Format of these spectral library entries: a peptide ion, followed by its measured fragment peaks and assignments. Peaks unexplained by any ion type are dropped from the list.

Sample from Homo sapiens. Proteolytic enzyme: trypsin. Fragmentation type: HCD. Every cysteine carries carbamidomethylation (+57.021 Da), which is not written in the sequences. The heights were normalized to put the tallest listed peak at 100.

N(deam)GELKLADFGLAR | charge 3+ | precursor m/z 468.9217
102.055/6.5 "Imm-E"
120.081/93.7 "Imm-F"
143.118/4.0 "internal GL-28"
145.060/10.5 "a2"
159.076/3.3 "internal GE-28"
171.114/3.2 "internal GL"
173.055/11.7 "b2"
175.119/15.7 "y1"
187.071/3.0 "internal GE"
229.128/3.8 "y2-17"
242.186/3.6 "internal LK"
246.156/27.8 "y2"
274.101/3.4 "a3"
282.169/4.0 "y5^2"
302.099/17.0 "b3"
359.241/17.2 "y3"
415.179/3.4 "b4"
416.262/100.0 "y4"
428.249/6.1 "internal GELK"
495.789/11.9 "y9^2"
552.330/6.7 "y10^2"
563.330/33.6 "y5"
638.353/5.7 "b6-18"
645.361/12.0 "y12^2"
656.366/3.8 "b6"
678.350/18.8 "y6"
727.400/3.8 "b7"
749.390/18.4 "y7"
842.423/20.4 "b8"
862.471/15.5 "y8"
Probability: 0.99

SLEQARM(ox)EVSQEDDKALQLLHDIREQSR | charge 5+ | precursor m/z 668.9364
173.128/100.0 "a2"
201.124/36.1 "b2"
330.164/6.3 "b3"
394.722/45.7 "y6^2"
481.224/12.5 "b8^2"
520.762/6.6 "y8^2"
530.761/4.8 "b9^2"
569.658/4.9 "y14^3"
577.307/6.4 "y9^2"
608.004/8.1 "y15^3"
633.849/6.1 "y10^2"
646.341/10.1 "y16^3"
651.530/4.1 "y27^5"
665.534/8.9 "parent-17^5"
665.732/7.9 "parent-17^5+i"
689.359/15.4 "y17^3"
697.878/8.5 "y11^2"
732.043/8.1 "y18^3"
761.056/53.8 "y19^3"
789.945/6.8 "y13^2"
794.073/6.8 "y20^3"
851.743/5.4 "b22^3"
961.436/6.1 "b8"
969.003/4.6 "y16^2"
1033.529/5.1 "y17^2"
1060.508/4.1 "b9"
Probability: 0.99